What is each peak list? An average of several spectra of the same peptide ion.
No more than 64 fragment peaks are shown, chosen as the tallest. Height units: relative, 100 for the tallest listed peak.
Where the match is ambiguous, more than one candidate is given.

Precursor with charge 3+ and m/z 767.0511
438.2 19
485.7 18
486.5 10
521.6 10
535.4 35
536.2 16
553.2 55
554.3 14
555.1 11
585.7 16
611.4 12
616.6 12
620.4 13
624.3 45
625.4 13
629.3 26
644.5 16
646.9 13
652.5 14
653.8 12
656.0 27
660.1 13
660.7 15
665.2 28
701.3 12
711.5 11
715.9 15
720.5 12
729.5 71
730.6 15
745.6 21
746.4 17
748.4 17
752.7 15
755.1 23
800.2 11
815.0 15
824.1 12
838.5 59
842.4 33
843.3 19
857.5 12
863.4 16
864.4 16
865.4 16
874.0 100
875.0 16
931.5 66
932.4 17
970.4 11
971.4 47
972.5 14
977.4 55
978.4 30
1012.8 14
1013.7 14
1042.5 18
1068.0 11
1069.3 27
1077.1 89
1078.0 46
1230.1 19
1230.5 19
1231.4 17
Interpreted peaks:
y3: 438.2
b10^2: 485.7
b11^2: 535.4
y4: 553.2
y4 iso1: 554.3
b12^2: 585.7
b13-18^2: 620.4
y5: 624.3
y5 iso1: 625.4
b13^2: 629.3
y12^2 or b14^2: 665.2
b15-18^2: 720.5
b15^2: 729.5
y15^2: 824.1
b17^2: 838.5
y7: 842.4
y7 iso1: 843.3
b18^2: 874.0
b19^2: 931.5
b10: 970.4
y8: 971.4
y8 iso1: 972.5
y9: 1042.5
b21-18^2: 1068.0
b21^2: 1077.1
y11: 1230.5
y11 iso1: 1231.4
Putative peptide: LRPSGAAGM(+15.99)LVTSAEAFADYQK
Probability: 99%
Monoisotopic mass: 2298.1314 Da
Share of listed intensity explained: 57%
Species: Escherichia coli
Order taken from the database: L1-A7, G8-L10, A16-F17, Y20-Q21

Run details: Sample source (organism): Escherichia coli. MS2 fragmentation method: CID. Fragment masses are of low resolution, good to about 0.5 m/z.